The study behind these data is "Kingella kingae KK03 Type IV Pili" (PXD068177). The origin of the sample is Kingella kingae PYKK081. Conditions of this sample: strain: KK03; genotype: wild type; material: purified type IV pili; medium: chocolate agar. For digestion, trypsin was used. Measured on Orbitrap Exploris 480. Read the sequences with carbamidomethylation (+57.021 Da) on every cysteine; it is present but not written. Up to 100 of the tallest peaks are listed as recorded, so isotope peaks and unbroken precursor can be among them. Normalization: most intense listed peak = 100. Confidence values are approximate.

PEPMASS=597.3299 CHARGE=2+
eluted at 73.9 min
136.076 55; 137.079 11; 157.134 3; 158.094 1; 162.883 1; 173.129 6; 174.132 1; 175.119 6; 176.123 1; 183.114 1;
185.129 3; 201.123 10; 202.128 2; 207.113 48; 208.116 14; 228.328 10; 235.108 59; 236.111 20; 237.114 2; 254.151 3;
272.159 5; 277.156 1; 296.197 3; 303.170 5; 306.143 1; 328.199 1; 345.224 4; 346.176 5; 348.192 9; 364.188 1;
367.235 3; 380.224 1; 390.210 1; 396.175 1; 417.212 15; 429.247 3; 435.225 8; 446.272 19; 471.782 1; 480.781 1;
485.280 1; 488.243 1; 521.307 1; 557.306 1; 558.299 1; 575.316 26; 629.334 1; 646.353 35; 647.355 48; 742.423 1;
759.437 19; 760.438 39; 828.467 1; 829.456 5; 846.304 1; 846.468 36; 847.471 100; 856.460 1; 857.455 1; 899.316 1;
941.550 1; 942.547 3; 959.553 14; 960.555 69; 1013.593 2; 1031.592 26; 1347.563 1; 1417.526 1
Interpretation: YALSLAETGLR
Chance of being right: 0.99
Other possibilities: none
PTMs: none; Chemical formula: C53H88N14O17; Mass error: +0.0 ppm; Protein match: Tfp pilus assembly protein PilX (NCTC10529_01296, A0AAX2J3V8); Position in protein: 51-61; Order not fixed by the main ion series: Y1-A2, G9-L10
Ions assigned: [(175.119, "y1"), (345.224, "y3"), (446.272, "y4"), (575.316, "y5"), (646.353, "y6"), (759.437, "y7"), (380.224, "y7^2"), (846.468, "y8"), (959.553, "y9"), (235.108, "b2"), (348.192, "b3"), (435.225, "b4"), (158.094, "y1-17"), (328.199, "y3-17"), (429.247, "y4-17"), (557.306, "y5-18"), (941.550, "y9-18"), (417.212, "b4-18"), (207.113, "a2"), (157.134, "AL-28 internal"), (173.129, "LS-28 internal"), (183.114, "LS-18 internal"), (185.129, "AL internal"), (201.123, "LS internal"), (254.151, "ALS-18 internal"), (272.159, "ALS internal"), (136.076, "imm Y"), (137.079, "imm Y M+1"), (174.132, "LS-28 internal M+1"), (176.123, "y1 M+1"), (202.128, "LS internal M+1"), (208.116, "a2 M+1"), (236.111, "b2 M+1"), (237.114, "b2 M+2")]